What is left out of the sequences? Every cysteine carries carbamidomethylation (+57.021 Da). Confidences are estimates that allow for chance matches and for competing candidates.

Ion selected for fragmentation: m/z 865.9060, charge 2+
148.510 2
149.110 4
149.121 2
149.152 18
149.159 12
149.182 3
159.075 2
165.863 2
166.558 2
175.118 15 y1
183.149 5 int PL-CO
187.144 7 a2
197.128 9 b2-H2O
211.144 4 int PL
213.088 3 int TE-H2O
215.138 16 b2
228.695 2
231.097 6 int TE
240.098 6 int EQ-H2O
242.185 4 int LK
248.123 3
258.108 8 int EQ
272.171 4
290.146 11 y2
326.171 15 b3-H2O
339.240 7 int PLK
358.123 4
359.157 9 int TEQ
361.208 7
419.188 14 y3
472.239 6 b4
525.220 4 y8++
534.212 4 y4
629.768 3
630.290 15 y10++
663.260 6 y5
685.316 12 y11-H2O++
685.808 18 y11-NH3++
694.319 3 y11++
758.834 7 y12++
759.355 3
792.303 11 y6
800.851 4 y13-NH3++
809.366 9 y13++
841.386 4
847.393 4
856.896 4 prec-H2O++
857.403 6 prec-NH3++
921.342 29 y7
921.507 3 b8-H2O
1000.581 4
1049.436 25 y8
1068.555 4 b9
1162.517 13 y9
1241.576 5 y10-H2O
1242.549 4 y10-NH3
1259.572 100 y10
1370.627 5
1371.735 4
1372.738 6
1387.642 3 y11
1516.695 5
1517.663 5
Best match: ITEQPLKEEEDEDR, 0.99
Mods: none
Formula: C71H115N19O31
Intensity explained: 80%
Bond coverage: 13 of 13
Precursor neutral mass: 1729.797 Da

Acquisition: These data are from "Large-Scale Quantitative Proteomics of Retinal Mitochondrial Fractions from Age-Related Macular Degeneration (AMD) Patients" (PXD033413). The biological source of the sample is Homo sapiens. Label-free quantitative proteomics of organelle (mitochondria)-enriched fractions of retinal pigment epithelium from human donor eyes, comparing donors without AMD (Minnesota Grading System stage 1) with donors with early AMD (stage 2). The aim is to find dysregulation of the RPE mitochondrial proteome during the transition from healthy aging to early AMD. Recorded for this sample: material: retinal pigment epithelium, organelle-enriched fraction; clinical group: early AMD (Minnesota Grading System stage 2). Proteins were cut into peptides with trypsin. Source instrument: Orbitrap Fusion Lumos.